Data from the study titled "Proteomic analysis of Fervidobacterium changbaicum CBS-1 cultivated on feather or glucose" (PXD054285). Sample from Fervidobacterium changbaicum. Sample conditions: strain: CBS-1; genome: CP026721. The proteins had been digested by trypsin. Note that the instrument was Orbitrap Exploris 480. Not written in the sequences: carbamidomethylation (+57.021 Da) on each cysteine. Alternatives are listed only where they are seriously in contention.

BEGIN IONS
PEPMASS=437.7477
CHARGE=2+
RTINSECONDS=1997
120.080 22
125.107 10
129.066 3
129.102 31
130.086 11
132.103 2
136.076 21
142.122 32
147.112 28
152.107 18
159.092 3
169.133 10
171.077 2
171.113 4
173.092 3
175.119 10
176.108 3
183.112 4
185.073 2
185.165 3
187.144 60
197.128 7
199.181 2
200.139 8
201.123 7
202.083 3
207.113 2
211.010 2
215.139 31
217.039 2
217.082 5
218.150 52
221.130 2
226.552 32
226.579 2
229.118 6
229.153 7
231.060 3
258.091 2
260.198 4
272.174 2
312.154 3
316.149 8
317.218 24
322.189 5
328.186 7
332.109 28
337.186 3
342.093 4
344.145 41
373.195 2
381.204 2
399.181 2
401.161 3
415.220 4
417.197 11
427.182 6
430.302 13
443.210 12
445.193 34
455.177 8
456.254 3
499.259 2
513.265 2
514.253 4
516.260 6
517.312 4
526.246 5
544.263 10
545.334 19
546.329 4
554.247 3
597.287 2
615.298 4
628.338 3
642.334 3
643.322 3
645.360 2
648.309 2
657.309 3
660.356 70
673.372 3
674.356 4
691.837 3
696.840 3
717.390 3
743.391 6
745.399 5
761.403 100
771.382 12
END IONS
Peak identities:
147.112	y1
218.150	y2
317.218	y3
430.302	y4
545.334	y5
660.356	y6
761.403	y7
381.204	y7(2+)
215.139	b2
445.193	b4
129.102	y1-H2O
130.086	y1-NH3
200.139	y2-H2O
201.123	y2-NH3
743.391	y7-H2O
197.128	b2-H2O
312.154	b3-H2O
427.182	b4-H2O
187.144	a2
417.197	a4
171.113	internal-VA
217.082	internal-TD
229.118	internal-DL
231.060	internal-DD
328.186	internal-DLV
332.109	internal-TDD
344.145	internal-DDL
443.210	internal-DDLV
Top hit: LTDDLVAK
Estimated confidence: 99%
Elemental formula: C38H67N9O14
Theoretical neutral mass: 873.4807 Da
Mass error: +0.1 ppm
Bonds covered: 7 of 7
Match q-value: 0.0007
Source protein: SLH domain-containing protein (CBS1_02230, A0ABX5QR12)
Organism: Fervidobacterium changbaicum
Order not fixed by the main ion series: none